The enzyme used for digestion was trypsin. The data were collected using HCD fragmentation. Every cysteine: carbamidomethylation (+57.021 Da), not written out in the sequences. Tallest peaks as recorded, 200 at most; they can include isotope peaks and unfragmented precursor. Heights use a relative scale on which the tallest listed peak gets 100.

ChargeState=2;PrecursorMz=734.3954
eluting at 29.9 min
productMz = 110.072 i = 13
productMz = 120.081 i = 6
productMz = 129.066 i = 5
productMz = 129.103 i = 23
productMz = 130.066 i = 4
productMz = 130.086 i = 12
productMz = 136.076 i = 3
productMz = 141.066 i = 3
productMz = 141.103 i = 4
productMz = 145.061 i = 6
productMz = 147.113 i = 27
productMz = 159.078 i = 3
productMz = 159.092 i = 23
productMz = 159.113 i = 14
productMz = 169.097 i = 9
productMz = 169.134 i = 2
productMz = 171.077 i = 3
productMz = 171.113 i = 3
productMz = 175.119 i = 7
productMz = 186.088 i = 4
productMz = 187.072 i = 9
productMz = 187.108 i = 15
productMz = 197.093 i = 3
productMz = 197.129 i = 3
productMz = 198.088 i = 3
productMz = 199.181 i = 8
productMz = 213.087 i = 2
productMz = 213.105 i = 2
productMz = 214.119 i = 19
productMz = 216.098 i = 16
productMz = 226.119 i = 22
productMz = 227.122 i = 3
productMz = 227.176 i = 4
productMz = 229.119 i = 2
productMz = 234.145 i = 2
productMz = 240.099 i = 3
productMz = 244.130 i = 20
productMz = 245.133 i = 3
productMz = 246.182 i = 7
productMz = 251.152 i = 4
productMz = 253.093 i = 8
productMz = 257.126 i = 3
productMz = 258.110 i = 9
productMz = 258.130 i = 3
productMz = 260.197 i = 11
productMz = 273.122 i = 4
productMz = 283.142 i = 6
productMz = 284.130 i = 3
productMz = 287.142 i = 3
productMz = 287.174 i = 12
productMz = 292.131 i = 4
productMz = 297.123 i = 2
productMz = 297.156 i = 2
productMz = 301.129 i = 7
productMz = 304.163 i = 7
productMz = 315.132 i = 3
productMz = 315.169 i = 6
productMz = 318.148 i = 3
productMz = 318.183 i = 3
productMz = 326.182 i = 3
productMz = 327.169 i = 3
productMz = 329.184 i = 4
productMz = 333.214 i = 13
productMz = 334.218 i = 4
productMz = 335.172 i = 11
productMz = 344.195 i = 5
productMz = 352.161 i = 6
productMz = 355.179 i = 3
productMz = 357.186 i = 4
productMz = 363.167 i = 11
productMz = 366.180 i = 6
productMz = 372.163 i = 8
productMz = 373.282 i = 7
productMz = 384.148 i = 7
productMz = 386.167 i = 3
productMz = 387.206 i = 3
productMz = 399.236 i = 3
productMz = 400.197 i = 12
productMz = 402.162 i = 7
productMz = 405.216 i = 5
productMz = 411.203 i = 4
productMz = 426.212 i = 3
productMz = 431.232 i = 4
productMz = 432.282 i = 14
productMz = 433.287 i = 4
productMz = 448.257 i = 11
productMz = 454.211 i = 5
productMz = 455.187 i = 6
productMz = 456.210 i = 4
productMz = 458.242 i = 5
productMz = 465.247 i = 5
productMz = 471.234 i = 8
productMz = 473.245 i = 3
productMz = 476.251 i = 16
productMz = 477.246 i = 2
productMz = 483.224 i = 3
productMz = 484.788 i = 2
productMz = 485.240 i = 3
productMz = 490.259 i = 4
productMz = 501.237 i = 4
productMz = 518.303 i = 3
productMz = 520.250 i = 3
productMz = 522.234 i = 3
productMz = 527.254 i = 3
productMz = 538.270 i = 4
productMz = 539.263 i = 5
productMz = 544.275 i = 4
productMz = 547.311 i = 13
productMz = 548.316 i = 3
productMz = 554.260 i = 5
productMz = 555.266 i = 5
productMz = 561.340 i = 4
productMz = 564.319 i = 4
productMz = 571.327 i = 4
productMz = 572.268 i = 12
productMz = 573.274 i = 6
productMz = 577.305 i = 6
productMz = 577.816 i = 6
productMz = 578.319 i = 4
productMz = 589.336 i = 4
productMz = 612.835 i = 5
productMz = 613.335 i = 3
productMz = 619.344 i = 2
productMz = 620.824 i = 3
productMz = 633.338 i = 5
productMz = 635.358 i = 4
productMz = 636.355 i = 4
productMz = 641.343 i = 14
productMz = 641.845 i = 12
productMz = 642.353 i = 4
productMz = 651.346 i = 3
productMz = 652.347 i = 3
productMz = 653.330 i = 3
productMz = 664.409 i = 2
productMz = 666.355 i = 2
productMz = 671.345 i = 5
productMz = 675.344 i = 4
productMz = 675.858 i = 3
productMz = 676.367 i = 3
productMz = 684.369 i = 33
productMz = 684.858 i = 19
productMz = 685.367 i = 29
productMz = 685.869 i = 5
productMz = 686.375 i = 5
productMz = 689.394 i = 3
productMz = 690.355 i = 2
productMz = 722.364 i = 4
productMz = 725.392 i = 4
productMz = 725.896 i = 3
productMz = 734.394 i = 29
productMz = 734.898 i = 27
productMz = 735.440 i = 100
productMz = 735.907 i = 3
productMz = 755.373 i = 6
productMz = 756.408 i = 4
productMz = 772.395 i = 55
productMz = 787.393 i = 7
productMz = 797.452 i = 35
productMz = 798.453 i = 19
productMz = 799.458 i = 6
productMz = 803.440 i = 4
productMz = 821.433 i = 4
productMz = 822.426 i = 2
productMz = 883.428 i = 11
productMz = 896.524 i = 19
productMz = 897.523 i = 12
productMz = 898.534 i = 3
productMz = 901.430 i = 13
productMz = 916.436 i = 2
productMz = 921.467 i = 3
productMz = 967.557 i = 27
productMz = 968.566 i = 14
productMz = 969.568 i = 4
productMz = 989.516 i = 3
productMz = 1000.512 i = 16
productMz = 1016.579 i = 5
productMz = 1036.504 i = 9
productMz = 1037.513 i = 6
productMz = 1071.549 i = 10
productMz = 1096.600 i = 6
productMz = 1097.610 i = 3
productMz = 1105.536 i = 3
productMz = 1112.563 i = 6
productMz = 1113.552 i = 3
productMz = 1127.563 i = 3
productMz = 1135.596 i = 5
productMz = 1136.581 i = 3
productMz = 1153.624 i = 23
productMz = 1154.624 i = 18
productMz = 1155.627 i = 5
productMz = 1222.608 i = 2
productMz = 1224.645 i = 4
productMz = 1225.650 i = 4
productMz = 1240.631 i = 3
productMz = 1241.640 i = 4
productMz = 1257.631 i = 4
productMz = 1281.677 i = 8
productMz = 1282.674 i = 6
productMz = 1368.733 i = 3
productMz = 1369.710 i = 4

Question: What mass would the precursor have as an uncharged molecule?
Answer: 1466.776 Da, where the mass equals 2 times (m/z − 1.00728).

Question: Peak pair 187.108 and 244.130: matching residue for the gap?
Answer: The interval measures 57.022 and matches glycine (G), residue mass 57.021.

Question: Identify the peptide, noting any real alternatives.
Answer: VSGAGEAVIHDVSVK
How sure: 99%

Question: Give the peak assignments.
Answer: 110.07 = imm. H | 129.07 = int(GA) | 129.10 = y1-H2O | 130.09 = y1-NH3 | 145.06 = int(SG) | 147.11 = y1 | 159.08 = int(GE-CO) | 159.11 = a2 | 169.10 = b2-H2O | 171.11 = int(AV) | 186.09 = int(GAG) | 187.07 = int(GE) | 187.11 = b2 | 198.09 = int(SGA-H2O) | 216.10 = int(SGA) | 226.12 = b3-H2O | 227.12 = b3-H2O 13C | 240.10 = int(AGE-H2O) | 244.13 = b3 | 245.13 = b3 13C | 246.18 = y2 | 251.15 = int(IH) | 253.09 = int(HD) | 258.11 = int(AGE) | 273.12 = int(SGAG) | 287.17 = a4 | 297.16 = b4-H2O | 315.13 = int(GAGE) | 315.17 = b4 | 333.21 = y3 | 334.22 = y3 13C | 352.16 = int(HDV) | 366.18 = int(IHD) | 399.24 = y7^2 | 432.28 = y4 | 433.29 = y4 13C | 465.25 = int(VIHD) | 483.22 = b6-H2O | 501.24 = b6 | 544.28 = a7 | 547.31 = y5 | 548.32 = y5 13C | 554.26 = b7-H2O | 572.27 = b7 | 573.27 = b7 13C | 612.84 = y12^2 | 613.34 = y12^2 13C | 641.34 = y13^2 | 641.85 = y13^2 13C | 642.35 = y13^2 13C2 | 653.33 = b8-H2O | 666.36 = y6-H2O | 671.35 = b8 | 675.86 = y14-H2O^2 | 684.37 = y6 | 684.86 = y14^2 | 685.37 = y6 13C | 686.38 = y6 13C2 | 725.39 = precursor-H2O^2 | 725.90 = precursor-H2O^2 13C | 734.39 = precursor^2 | 734.90 = precursor^2 13C | 797.45 = y7 | 798.45 = y7 13C | 799.46 = y7 13C2 | 896.52 = y8 | 897.52 = y8 13C | 898.53 = y8 13C2 | 921.47 = b10 | 967.56 = y9 | 968.57 = y9 13C | 969.57 = y9 13C2 | 1036.50 = b11 | 1037.51 = b11 13C | 1096.60 = y10 | 1097.61 = y10 13C | 1136.58 = y11-NH3 | 1153.62 = y11 | 1154.62 = y11 13C | 1155.63 = y11 13C2 | 1222.61 = b13 | 1224.65 = y12 | 1225.65 = y12 13C | 1281.68 = y13 | 1282.67 = y13 13C | 1368.73 = y14

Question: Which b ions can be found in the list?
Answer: b2, b3, b4, b6, b7, b8, b10, b11 and b13.

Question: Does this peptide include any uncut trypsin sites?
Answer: No missed cleavages.

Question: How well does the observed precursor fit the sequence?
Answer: Since the calculated m/z is 734.3937, the error works out to +2.3 ppm.